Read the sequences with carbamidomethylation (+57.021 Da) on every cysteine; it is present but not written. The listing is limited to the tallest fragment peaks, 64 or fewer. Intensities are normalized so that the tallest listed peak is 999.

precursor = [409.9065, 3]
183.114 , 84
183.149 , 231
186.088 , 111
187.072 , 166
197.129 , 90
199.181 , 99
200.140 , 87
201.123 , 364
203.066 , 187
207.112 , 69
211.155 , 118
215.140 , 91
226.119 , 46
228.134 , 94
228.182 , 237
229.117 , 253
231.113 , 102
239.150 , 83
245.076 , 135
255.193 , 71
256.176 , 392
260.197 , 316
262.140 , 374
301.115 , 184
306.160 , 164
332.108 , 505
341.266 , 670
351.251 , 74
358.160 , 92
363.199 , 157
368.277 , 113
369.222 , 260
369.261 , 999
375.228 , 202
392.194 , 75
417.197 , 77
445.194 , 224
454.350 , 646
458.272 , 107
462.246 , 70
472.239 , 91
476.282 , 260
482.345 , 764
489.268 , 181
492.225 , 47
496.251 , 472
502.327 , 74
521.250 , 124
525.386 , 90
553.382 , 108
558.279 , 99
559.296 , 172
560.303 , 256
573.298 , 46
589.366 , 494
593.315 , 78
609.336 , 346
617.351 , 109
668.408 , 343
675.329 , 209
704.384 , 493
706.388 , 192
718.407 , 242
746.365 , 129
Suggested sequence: RVILADANLDK
Certainty: very high
Mods: none; Intensity explained: 42%; Bonds covered: 7 of 10; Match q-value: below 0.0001; Observed mass: 1226.698 Da; Order taken from the database: R1-V2, N8-L9, D10-K11
Explained peaks:
* 228.182 = a2
* 239.150 = b2-NH3
* 256.176 = b2
* 262.140 = y2
* 301.115 = internal DAN
* 341.266 = a3
* 351.251 = b3-H2O
* 369.261 = b3
* 454.350 = a4
* 472.239 = y4-NH3
* 482.345 = b4
* 489.268 = y4
* 525.386 = a5
* 553.382 = b5
* 560.303 = y5
* 668.408 = b6
* 675.329 = y6
* 746.365 = y7

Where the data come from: Protein cleavage by trypsin. The instrument in this experiment was Q Exactive; ions were fragmented by HCD.